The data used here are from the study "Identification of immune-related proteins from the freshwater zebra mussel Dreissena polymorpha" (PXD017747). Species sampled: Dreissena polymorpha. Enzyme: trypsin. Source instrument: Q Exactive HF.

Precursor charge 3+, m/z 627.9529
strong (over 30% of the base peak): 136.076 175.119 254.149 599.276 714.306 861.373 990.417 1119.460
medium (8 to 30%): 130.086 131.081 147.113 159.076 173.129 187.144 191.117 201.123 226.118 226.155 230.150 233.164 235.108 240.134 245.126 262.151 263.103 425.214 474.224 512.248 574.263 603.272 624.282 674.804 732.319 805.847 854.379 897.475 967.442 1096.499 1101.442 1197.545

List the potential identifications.
GTLFDTKEEFDSSYSR
Confidence: 99%

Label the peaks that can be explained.
| m/z | ion |
|---|---|
| 131.081 | a2 |
| 136.076 | imm Y |
| 159.076 | b2 |
| 175.119 | y1 |
| 230.150 | TK internal |
| 235.108 | FD-28 internal |
| 245.126 | y2-17 |
| 254.149 | b3-18 |
| 262.151 | y2 |
| 263.103 | FD internal |
| 425.214 | y3 |
| 512.248 | y4 |
| 599.276 | y5 |
| 624.282 | y10^2+ |
| 674.804 | y11^2+ |
| 714.306 | y6 |
| 732.319 | y12^2+ |
| 805.847 | y13^2+ |
| 854.379 | b15^2+ |
| 861.373 | y7 |
| 990.417 | y8 |
| 1101.442 | y9-18 |
| 1119.460 | y9 |

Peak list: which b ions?
b2 and b15.

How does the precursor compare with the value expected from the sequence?
Error in ppm: -3.2 (calculated m/z 627.9549).